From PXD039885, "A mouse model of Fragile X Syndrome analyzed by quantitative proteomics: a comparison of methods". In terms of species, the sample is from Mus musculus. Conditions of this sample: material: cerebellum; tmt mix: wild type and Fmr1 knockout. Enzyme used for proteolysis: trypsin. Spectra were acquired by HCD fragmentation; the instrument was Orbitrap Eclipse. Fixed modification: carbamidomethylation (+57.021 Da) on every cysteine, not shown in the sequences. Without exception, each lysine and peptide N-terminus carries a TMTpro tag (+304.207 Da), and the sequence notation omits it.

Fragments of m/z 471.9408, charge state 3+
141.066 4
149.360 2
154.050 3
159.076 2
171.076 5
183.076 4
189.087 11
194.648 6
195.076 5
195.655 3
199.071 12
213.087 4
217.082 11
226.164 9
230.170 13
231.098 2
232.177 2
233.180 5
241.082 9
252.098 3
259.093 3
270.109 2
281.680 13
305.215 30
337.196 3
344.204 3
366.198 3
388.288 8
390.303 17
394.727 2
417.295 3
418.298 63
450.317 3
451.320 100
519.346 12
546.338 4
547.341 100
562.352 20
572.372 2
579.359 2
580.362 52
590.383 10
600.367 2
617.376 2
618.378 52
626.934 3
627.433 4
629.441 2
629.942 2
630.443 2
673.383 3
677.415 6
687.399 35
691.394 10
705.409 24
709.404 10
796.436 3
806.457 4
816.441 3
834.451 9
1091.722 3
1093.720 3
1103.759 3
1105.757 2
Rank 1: LEASEEK
Confidence in the match: high
Modifications: only the fixed ones | Formula: C49[13C]14H106N10[15N]4O21 | Calculated monoisotopic mass: 1412.8008 Da | Error: -0.2 ppm | Share of listed intensity explained: 84% | Bonds covered: 6 of 6 | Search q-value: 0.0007 | Source protein: Histidine--tRNA ligase, cytoplasmic (Hars1, Q61035) | Residues: 397-403 | Protein's organism: Mus musculus | Observed mass: 1412.801 Da | Order taken from the database: none
Peak annotations: [(451.320, "y1+"), (547.341, "b2+"), (418.298, "b1+"), (618.378, "b3+"), (580.362, "y2+"), (687.399, "b4-H2O+"), (305.215, "intact tag"), (705.409, "b4+"), (562.352, "y2-H2O+"), (390.303, "a1+"), (281.680, "y2-H2O++"), (519.346, "a2+"), (199.071, "internal SE-H2O"), (189.087, "internal SE-CO"), (217.082, "internal SE"), (590.383, "a3+"), (709.404, "y3+"), (691.394, "y3-H2O+"), (226.164, "y1++"), (834.451, "b5+"), (241.082, "internal EE-H2O"), (677.415, "a4+"), (806.457, "a5+"), (141.066, "internal AS-H2O"), (816.441, "b5-H2O+"), (796.436, "y4+"), (259.093, "internal EE"), (231.098, "internal EE-CO"), (159.076, "internal AS"), (600.367, "b3-H2O+")]